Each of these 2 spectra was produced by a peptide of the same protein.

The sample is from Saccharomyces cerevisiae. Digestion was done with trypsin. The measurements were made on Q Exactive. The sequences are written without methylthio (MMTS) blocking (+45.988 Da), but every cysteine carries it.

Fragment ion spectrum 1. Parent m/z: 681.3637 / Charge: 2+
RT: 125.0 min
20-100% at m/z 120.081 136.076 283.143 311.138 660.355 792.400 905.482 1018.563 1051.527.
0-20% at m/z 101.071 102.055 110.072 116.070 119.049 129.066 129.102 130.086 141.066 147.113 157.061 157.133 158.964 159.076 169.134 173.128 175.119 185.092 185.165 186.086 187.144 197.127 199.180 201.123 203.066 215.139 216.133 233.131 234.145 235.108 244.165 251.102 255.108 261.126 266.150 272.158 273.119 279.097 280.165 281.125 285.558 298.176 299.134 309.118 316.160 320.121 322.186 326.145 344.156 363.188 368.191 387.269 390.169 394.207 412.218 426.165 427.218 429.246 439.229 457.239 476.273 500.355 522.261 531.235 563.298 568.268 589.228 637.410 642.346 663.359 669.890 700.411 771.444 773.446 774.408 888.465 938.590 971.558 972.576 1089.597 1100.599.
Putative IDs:
1) GGASALIENNLFR (almost certain, 99%)
Peak identities:
905.482  y7
792.400  y6
120.081  imm. F
1018.563  y8
888.465  y7-NH3
663.359  y5
175.119  y1
1089.597  y9
326.145  b5-H2O
322.186  y2
255.108  b4-H2O
439.229  b6-H2O
344.156  b5
457.239  b6
186.086  b3
316.160  a5
273.119  b4
102.055  imm. E
429.246  a6
272.158  int. SAL

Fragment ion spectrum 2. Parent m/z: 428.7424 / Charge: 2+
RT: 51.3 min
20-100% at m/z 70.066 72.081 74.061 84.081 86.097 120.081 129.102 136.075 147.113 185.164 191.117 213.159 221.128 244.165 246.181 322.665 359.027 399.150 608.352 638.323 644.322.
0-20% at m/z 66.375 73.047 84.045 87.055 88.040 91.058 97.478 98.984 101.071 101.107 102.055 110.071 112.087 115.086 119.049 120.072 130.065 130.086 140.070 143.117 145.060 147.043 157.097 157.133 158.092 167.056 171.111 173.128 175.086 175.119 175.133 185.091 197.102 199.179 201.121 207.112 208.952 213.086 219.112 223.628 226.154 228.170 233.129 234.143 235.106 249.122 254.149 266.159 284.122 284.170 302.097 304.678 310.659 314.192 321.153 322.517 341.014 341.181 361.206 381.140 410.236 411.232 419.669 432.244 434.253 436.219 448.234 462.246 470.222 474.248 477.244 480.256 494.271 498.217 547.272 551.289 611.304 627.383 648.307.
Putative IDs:
1) VLPDADVK (almost certain, 99%)
Peak identities:
86.097  imm. L/I
185.164  a2
72.081  imm. V
70.066  imm. P
399.150  int. PDAD
129.102  y1-H2O
644.322  y6
84.081  imm. K-NH3
246.181  y2
147.113  y1
322.665  y6^2
213.159  b2
432.244  y4
130.086  y1-NH3
284.122  int. PDA
498.217  int. PDADV
547.272  y5
361.206  y3
228.170  y2-H2O
611.304  b6
302.097  int. DAD
101.107  imm. K
88.040  imm. D

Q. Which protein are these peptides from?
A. Nucleoporin NUP192 (NUP192, P47054).